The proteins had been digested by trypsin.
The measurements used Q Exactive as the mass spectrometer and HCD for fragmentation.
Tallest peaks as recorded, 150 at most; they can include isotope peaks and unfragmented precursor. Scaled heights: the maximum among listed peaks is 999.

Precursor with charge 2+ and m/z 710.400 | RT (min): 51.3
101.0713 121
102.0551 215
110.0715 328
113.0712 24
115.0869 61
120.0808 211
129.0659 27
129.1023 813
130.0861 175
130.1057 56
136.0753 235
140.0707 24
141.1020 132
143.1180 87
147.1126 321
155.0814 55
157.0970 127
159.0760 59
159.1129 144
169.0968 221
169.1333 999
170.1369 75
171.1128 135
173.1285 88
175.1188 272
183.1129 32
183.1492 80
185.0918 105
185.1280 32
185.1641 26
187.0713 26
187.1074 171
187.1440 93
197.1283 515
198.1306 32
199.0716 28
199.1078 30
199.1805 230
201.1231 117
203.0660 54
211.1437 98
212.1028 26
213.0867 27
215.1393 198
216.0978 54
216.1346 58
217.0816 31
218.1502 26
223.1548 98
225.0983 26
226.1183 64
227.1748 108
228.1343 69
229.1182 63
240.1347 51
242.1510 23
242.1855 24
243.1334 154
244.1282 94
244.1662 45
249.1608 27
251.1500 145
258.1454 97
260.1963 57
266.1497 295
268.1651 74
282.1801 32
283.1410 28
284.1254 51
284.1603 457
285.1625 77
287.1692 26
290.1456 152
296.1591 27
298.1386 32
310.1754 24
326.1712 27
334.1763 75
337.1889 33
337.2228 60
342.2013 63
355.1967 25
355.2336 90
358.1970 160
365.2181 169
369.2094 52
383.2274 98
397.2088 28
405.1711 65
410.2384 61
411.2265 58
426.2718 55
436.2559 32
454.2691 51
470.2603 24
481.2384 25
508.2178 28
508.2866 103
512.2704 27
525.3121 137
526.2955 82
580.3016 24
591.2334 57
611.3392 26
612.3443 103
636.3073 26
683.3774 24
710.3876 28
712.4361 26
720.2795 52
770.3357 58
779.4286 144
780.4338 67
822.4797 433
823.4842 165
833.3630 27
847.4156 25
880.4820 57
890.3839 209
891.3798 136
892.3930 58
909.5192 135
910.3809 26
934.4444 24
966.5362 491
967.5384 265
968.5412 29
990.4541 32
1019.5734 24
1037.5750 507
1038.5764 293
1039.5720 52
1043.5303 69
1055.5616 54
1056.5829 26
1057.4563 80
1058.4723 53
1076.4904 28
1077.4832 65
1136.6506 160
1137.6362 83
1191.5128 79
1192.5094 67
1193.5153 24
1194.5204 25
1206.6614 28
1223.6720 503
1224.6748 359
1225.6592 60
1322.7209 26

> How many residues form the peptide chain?
15 residues in total.

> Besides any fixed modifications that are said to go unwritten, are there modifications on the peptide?
None to report.

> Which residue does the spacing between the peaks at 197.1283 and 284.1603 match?
Here the gap is 87.0320, a match for serine (S) with its residue mass of 87.0320.

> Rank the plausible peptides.
PVSVAGSPLSPGPVR - high, 99%

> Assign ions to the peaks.
- 169.1333: a2+
- 170.1369: a2+ iso1
- 175.1188: y1+
- 197.1283: b2+
- 198.1306: b2+ iso1
- 216.0978: AGS internal
- 228.1343: VAG internal
- 240.1347: SVA-H2O internal
- 258.1454: SVA internal
- 266.1497: b3-H2O+
- 284.1603: b3+
- 285.1625: b3+ iso1
- 355.1967: GSPL internal
- 355.2336: a4+
- 365.2181: b4-H2O+
- 383.2274: b4+
- 426.2718: a5+
- 436.2559: b5-H2O+
- 454.2691: b5+
- 508.2866: y5-NH3+
- 525.3121: y5+
- 580.3016: b7-H2O+
- 612.3443: y6+
- 822.4797: y8+
- 823.4842: y8+ iso1
- 909.5192: y9+
- 966.5362: y10+
- 967.5384: y10+ iso1
- 968.5412: y10+ iso2
- 1019.5734: y11-H2O+
- 1037.5750: y11+
- 1038.5764: y11+ iso1
- 1039.5720: y11+ iso2
- 1136.6506: y12+
- 1206.6614: y13-NH3+
- 1223.6720: y13+
- 1224.6748: y13+ iso1
- 1322.7209: y14+

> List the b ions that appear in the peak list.
b2, b3, b4 and b5.

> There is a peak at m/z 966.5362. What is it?
You are looking at y10+ at m/z 966.5362, which corresponds to the last 10 residues (GSPLSPGPVR), charge 1+.

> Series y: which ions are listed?
y1, y5, y6, y8, y9, y10, y11, y12, y13 and y14.

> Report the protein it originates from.
Insulin receptor substrate 2 (IRS2, Q9Y4H2), residues 382 to 396.